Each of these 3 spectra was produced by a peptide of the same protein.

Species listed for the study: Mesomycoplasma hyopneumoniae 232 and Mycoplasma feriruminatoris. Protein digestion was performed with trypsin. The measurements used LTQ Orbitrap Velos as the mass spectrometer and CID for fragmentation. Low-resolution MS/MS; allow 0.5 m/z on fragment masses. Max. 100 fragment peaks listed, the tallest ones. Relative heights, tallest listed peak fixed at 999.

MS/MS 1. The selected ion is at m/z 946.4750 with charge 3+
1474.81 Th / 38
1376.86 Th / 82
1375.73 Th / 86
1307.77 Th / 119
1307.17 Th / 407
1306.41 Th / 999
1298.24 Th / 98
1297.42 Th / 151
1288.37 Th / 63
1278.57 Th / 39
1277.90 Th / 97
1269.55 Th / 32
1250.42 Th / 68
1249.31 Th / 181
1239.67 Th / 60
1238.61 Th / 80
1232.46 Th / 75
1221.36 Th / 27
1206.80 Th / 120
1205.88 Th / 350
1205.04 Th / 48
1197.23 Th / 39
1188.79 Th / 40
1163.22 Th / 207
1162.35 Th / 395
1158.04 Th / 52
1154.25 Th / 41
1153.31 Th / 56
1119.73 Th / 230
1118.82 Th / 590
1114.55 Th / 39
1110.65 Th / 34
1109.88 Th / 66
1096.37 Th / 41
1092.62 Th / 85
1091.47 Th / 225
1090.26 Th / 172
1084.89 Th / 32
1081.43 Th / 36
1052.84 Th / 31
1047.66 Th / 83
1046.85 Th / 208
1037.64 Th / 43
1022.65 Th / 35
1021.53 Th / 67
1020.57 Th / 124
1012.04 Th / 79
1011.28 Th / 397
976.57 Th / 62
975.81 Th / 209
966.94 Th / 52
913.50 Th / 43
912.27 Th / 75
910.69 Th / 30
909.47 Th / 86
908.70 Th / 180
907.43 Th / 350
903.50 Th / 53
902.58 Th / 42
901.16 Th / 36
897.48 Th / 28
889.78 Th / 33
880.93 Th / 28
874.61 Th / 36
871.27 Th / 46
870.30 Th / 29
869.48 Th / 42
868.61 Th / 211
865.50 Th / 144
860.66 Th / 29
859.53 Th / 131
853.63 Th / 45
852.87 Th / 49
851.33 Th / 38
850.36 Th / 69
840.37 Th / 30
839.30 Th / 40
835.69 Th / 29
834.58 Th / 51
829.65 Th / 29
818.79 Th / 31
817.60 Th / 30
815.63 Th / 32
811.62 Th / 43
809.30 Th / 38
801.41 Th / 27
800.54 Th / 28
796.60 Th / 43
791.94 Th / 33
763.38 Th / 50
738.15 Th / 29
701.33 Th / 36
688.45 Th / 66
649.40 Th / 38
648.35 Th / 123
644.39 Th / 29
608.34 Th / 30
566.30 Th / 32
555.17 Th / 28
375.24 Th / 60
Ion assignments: {"1306.41": "y27^2+", "1118.82": "y22^2+", "1011.28": "y19^2+", "1162.35": "y23^2+", "907.43": "y9", "1205.88": "y24^2+", "1091.47": "y11", "868.61": "y16^2+", "975.81": "y18^2+", "1046.85": "y20^2+", "1249.31": "y25^2+", "1090.26": "y21^2+", "1297.42": "y27-H2O^2+", "859.53": "y16-H2O^2+", "1020.57": "y10", "648.35": "y6", "1277.90": "y26^2+", "1375.73": "y13", "1092.62": "y11 iso1", "1376.86": "y13 iso1", "1238.61": "y12", "850.36": "y8", "1021.53": "y10 iso1", "375.24": "y3", "1239.67": "y12 iso1", "763.38": "y7", "851.33": "y8 iso1", "1474.81": "y14", "649.40": "y6 iso1"}
Hits:
1. LIGGSSSGSAATINFVHFAIGSDTGDSIR: 99%

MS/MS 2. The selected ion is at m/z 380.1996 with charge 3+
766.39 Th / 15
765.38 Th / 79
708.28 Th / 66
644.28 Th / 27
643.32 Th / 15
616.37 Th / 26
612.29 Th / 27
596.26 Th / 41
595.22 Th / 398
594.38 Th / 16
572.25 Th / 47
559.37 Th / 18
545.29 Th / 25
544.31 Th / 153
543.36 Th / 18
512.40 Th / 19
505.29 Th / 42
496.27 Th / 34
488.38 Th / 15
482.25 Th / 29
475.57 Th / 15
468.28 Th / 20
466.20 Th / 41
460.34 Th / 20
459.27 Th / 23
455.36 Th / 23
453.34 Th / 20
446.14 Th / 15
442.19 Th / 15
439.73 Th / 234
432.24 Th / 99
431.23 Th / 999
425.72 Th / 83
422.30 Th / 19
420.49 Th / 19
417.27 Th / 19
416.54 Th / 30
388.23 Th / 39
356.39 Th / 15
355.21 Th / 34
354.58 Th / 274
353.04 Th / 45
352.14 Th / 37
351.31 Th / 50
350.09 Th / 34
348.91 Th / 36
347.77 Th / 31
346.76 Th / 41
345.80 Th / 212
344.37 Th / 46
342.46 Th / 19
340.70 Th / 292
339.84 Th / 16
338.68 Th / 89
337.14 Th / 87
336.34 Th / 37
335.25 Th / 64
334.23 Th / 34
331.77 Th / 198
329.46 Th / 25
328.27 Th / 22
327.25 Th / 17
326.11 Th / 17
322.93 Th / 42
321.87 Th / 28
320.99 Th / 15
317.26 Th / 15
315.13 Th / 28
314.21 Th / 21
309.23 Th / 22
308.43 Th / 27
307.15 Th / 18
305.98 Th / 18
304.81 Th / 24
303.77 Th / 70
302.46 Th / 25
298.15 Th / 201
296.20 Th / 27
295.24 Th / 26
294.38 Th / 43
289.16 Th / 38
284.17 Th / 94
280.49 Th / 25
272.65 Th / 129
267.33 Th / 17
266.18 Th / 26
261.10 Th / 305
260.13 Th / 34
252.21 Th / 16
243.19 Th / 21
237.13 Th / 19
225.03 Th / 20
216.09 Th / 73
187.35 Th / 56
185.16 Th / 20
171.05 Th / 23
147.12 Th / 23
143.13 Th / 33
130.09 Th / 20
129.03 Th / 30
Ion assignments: {"431.23": "y5", "595.22": "b5", "261.10": "y3", "354.58": "b6^2+", "439.73": "b8^2+", "345.80": "b6-H2O^2+", "298.15": "b5^2+", "544.31": "y6", "272.65": "y6^2+", "432.24": "y5 iso1", "337.14": "y7^2+", "765.38": "b7", "216.09": "y5^2+", "708.28": "b6", "596.26": "b5 iso1", "466.20": "b4", "545.29": "y6 iso1", "147.12": "y1", "766.39": "b7 iso1"}
Hits:
1. VHNDELGLGGK: 99%

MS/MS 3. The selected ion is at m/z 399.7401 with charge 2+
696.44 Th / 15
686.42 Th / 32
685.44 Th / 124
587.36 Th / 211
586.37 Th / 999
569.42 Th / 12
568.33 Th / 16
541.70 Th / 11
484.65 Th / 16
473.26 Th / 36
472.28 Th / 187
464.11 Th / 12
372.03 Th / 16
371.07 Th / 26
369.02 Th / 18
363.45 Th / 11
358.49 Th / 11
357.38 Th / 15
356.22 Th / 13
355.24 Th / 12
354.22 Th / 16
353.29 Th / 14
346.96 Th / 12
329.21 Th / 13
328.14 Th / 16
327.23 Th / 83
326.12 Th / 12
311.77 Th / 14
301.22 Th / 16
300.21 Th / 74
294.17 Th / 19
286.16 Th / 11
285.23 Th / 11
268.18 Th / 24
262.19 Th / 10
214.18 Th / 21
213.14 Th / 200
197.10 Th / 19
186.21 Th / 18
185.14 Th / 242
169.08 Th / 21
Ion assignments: {"586.37": "y5", "185.14": "a2", "587.36": "y5 iso1", "213.14": "b2", "472.28": "y4", "685.44": "y6", "327.23": "b3", "473.26": "y4 iso1", "686.42": "y6 iso1"}
Hits:
1. IVNPLDK: 95%

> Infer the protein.
Glutamyl-tRNA amidotransferase subunit A (gatA, Q602C1, Mesomycoplasma hyopneumoniae).

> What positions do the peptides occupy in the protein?
VHNDELGLGGK (88-98), IVNPLDK (107-113), LIGGSSSGSAATINFVHFAIGSDTGDSIR (116-144).

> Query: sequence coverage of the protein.
The sequence coverage is 47 of 439 residues, equal to 11%.